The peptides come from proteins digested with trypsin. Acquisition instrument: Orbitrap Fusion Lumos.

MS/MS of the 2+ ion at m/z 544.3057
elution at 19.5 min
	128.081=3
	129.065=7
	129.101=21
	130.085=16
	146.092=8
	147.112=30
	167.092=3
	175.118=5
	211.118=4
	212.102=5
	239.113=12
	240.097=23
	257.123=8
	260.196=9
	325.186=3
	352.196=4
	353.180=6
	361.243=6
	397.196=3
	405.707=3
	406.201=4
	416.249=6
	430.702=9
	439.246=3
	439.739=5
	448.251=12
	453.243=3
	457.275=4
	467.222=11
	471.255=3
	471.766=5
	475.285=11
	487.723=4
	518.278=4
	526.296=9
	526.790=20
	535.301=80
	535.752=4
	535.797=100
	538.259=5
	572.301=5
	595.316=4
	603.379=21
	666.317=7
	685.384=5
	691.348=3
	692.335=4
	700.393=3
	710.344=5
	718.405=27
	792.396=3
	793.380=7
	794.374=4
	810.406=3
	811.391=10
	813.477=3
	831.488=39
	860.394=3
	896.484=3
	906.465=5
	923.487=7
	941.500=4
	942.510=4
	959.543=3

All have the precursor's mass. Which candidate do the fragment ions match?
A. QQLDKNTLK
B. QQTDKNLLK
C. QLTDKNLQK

A, sequence QQLDKNTLK.

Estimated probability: 0.99
Identified fragments: 129.101 y1-H2O; 130.085 y1-NH3; 147.112 y1; 239.113 b2-H2O; 240.097 b2-NH3; 257.123 b2; 260.196 y2; 352.196 b3-H2O; 353.180 b3-NH3; 361.243 y3; 405.707 b7-H2O++; 406.201 b7-NH3++; 416.249 y7++; 457.275 y4-H2O; 467.222 b4-H2O; 471.255 b8++; 471.766 y8-NH3++; 475.285 y4; 535.301 precursor-H2O++; 535.797 precursor-NH3++; 595.316 b5-H2O; 603.379 y5; 700.393 y6-H2O; 710.344 b6-NH3; 718.405 y6; 810.406 b7-H2O; 811.391 b7-NH3; 813.477 y7-H2O; 831.488 y7; 923.487 b8-H2O; 941.500 b8; 942.510 b8 M+1; 959.543 y8